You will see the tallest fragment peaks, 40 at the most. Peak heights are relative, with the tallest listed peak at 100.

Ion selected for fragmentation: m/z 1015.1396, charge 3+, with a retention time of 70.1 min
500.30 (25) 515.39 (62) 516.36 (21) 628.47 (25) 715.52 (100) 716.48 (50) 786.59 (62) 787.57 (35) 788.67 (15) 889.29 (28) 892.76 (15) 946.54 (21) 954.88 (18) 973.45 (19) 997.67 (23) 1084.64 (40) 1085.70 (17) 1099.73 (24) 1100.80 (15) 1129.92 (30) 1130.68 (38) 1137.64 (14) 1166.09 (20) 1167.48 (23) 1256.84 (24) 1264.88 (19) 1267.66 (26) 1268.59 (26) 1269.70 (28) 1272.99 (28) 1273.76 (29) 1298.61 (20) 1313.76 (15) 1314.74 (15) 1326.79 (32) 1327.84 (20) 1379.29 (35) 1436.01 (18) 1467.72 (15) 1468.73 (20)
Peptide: INASNPC[+57.0215]SEYMSLDNSSC[+57.0215]NLASLNLLR, probability 0.90
Monoisotopic mass: 3042.3845 Da
Share of listed intensity explained: 53%
Cleavages seen: 10 of 26
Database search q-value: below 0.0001
Stretches of unproven order: I1-N5, P6-E9, S12-L13, D14-S16, S17-L20, N24-R27
Peak annotations: y6+ (715.52) | y4+ (515.39) | y7+ (786.59) | y6+ iso1 (716.48) | y7+ iso1 (787.57) | b20++ (1129.92) | y22++ (1272.99) | y16++ (889.29) | b11+ iso1 (1268.59) | b11+ (1267.66) | y5+ (628.47) | b5+ (500.30) | y4+ iso1 (516.36) | b9+ (973.45) | y17++ (954.88) | b13+ (1467.72) | b16++ (892.76)

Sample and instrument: The material is from Cutibacterium granulosum DSM 20700. Proteins were proteolysed with trypsin. For these measurements the instrument was Orbitrap Fusion Lumos and fragmentation was done by CID. Fragment masses are of low resolution, good to about 0.5 m/z.